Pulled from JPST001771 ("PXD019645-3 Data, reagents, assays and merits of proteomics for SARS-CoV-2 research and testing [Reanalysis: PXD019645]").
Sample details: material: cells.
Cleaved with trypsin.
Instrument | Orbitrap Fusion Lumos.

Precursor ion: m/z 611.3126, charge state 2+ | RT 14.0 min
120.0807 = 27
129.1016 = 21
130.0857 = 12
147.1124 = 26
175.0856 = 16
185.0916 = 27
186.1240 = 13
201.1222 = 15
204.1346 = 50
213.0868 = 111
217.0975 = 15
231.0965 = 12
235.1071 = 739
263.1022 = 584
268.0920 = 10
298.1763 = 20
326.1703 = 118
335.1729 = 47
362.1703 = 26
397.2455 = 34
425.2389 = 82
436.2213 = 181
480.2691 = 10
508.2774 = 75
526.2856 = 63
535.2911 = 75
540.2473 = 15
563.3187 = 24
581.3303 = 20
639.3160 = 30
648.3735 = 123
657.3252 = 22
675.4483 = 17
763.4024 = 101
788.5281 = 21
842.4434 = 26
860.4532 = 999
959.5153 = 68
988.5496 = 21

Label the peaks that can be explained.
147.1124 [y1+ +K], 204.1346 [y2+ +G], 335.1729 [y3+ +M], 436.2213 [y4+ +T], 535.2911 [y5+ +V], 648.3735 [y6+ +I], 763.4024 [y7+ +D], 860.4532 [y8+ +P], 959.5153 [y9+ +V], 480.2691 [y9++], 263.1022 [b2+ +DF], 362.1703 [b3+ +V], 129.1016 [y1-H2O+], 130.0857 [y1-NH3+], 186.1240 [y2-H2O+], 842.4434 [y8-H2O+], 235.1071 [a2+], 185.0916 [PD-CO internal], 201.1222 [VT internal], 213.0868 [PD internal], 326.1703 [PDI internal], 425.2389 [VPDI internal], 526.2856 [PDIVT internal], 657.3252 [PDIVTM internal], 120.0807 [immonium F]

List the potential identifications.
DFVPDIVTMGK (confident, 99%)